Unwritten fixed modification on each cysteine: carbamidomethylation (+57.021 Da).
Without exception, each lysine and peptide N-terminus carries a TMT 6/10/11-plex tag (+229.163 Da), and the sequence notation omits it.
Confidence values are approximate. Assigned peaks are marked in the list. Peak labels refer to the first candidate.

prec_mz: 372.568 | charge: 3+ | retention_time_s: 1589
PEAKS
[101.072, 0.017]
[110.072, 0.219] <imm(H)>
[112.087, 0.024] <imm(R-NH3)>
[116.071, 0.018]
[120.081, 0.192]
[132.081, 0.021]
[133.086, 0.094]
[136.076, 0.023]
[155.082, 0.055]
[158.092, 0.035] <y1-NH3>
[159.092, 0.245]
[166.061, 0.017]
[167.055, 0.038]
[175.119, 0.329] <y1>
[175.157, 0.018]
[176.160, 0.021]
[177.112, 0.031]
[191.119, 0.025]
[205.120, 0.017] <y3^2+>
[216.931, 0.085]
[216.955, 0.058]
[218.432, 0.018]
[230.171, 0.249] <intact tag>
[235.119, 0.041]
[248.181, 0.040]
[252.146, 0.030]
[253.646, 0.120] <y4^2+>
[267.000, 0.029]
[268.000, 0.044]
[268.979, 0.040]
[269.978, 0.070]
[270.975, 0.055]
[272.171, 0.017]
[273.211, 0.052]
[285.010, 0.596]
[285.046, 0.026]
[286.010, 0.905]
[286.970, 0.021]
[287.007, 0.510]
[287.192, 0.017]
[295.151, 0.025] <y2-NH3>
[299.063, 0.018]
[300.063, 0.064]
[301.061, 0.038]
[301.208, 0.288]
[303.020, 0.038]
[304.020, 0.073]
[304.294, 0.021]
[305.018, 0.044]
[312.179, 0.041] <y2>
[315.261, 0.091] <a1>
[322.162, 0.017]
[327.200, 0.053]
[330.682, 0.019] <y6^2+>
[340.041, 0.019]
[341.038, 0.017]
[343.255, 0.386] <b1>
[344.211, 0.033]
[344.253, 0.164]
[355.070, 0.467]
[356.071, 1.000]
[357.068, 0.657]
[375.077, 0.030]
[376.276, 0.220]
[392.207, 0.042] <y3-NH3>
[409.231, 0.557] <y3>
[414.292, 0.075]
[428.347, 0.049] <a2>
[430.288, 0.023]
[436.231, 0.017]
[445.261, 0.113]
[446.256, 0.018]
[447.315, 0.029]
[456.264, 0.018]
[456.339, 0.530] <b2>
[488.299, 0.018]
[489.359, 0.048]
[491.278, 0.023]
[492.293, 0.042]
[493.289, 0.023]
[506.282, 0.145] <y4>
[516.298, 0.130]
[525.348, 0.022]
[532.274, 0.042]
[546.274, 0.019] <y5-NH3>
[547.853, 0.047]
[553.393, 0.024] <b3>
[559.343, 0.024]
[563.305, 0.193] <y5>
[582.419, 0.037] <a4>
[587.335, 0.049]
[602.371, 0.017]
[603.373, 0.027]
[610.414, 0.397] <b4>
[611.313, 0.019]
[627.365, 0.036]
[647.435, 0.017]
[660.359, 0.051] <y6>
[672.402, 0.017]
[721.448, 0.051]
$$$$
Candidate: LLPGPPHR
ID confidence: 99%
Competing matches: none
PTMs: only the fixed ones | Chemical formula: C49[13C]4H87N14[15N]O11 | Backbone bonds with an ion: 7 of 7 | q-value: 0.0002 | Measured neutral mass: 1114.682 Da

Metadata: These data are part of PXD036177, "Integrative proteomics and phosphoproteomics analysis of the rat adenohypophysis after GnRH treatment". This one is from Rattus norvegicus. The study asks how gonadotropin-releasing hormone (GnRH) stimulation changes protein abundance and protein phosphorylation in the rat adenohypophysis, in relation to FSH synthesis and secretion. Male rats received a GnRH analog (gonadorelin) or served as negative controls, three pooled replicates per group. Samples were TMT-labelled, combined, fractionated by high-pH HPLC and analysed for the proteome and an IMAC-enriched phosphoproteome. Sample conditions: material: adenohypophysis; multiplexed conditions: negative control and GnRH (gonadorelin) treated. Digestion enzyme: trypsin. Note that the data were acquired on Q Exactive HF with HCD fragmentation.